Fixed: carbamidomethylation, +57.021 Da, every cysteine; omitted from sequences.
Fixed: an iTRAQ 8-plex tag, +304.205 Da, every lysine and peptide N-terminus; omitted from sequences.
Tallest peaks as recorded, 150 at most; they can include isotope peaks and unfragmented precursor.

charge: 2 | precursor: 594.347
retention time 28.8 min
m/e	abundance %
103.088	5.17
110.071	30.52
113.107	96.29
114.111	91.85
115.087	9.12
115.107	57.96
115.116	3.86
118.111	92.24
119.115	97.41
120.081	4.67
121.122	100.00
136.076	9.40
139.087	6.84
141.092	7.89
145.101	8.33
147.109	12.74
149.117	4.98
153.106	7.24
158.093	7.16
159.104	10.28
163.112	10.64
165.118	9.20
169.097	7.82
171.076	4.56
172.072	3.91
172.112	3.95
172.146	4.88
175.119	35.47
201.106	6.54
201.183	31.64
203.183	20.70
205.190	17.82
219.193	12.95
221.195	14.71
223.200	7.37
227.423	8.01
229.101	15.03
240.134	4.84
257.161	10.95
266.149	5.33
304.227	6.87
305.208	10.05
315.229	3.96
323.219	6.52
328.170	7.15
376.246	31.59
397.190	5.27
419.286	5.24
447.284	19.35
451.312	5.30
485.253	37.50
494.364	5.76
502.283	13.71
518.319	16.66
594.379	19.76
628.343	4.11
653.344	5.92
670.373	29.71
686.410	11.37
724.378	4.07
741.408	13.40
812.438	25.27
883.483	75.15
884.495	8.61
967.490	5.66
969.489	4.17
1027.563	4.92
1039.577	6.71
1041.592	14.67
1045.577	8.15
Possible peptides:
1. AAAPAPMVR: 98%
Theoretical neutral mass: 1186.6799 Da; Explained intensity: 63%; Order not fixed by the main ion series: P4-A5, P6-V8
Peak labels:
- 113.107: reporter
- 114.111: reporter
- 115.107: reporter
- 115.116: reporter
- 118.111: reporter
- 119.115: reporter
- 121.122: reporter
- 158.093: y1-NH3
- 175.119: y1
- 240.134: internal AAP
- 257.161: y2-NH3
- 266.149: internal PAP
- 328.170: internal PMV
- 376.246: b1
- 397.190: internal PAPM
- 419.286: a2
- 447.284: b2
- 485.253: y4-NH3
- 502.283: y4
- 518.319: b3
- 653.344: y6-NH3
- 670.373: y6
- 686.410: b5
- 724.378: y7-NH3
- 741.408: y7
- 812.438: y8

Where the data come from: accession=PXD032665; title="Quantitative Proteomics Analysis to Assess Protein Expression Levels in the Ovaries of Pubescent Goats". The sample under study is from Capra hircus. Sample details: strain: Anhui white goat; material: ovary; itraq mix: prepubertal and pubertal ovaries. Peptides were generated by digestion with trypsin. For these measurements the instrument was Q Exactive HF.